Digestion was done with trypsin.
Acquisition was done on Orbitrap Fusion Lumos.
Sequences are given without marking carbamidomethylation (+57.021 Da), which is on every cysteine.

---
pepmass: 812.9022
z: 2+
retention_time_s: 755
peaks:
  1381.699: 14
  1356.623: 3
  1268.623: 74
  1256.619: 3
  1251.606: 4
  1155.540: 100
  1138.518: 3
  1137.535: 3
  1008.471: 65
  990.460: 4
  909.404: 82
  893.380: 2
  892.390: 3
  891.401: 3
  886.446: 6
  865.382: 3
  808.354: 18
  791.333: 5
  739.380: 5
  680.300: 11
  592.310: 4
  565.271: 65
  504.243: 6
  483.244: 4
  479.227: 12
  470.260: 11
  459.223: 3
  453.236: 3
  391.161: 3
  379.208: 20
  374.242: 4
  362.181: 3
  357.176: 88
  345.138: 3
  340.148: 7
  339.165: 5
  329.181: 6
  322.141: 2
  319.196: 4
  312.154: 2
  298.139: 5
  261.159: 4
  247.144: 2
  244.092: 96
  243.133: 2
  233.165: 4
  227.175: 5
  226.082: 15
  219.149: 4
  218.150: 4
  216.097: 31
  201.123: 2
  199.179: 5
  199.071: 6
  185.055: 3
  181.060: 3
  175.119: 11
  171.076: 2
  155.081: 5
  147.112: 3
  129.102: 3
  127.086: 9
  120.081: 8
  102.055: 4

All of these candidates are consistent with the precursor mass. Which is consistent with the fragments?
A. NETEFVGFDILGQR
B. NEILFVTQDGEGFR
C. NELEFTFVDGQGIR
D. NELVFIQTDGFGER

B. Tally of matched b and y ions: 4 for A, 13 for B, 5 for C and 8 for D.

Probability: 0.99
Peaks accounted for:
mz,ion
1155.540,y10
244.092,b2
357.176,b3
909.404,y8
1268.623,y11
1008.471,y9
565.271,y5
216.097,a2
379.208,y3
808.354,y7
226.082,b2-H2O
1381.699,y12
470.260,b4
680.300,y6
175.119,y1
120.081,imm. F
340.148,b3-NH3
329.181,a3
339.165,b3-H2O
227.175,int(IL)
199.179,int(IL-CO)
791.333,y7-NH3
261.159,int(LF)
374.242,int(ILF)
990.460,y9-H2O
233.165,int(LF-CO)
102.055,imm. E
219.149,int(FV-CO)
1251.606,y11-NH3
345.138,int(TQD)
1137.535,y10-H2O
391.161,int(GEGF)
453.236,b4-NH3
891.401,y8-H2O
1138.518,y10-NH3
362.181,y3-NH3
243.133,int(EI)
201.123,int(VT)
247.144,int(FV)